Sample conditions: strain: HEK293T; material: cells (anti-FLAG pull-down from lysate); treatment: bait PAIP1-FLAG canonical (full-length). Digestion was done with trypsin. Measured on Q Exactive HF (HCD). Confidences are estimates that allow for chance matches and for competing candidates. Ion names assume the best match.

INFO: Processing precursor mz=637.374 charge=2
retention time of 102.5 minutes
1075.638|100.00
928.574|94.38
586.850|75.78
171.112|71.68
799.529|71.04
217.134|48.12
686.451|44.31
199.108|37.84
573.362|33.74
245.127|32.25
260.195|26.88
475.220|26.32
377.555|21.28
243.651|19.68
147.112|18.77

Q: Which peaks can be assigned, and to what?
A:
147.112: y1
260.195: y2
573.362: y5
686.451: y6
799.529: y7
928.574: y8
1075.638: y9
586.850: y10^2
199.108: b2
475.220: b4
171.112: a2
217.134: int. PF-28
245.127: int. PF

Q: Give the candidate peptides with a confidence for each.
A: TPFELIEALLK (high)

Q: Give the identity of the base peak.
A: m/z 1075.638 is y9: the last 9 residues (FELIEALLK), charge 1+.

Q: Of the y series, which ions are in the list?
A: y1, y2, y5, y6, y7, y8, y9 and y10.

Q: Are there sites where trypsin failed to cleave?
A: Zero missed sites.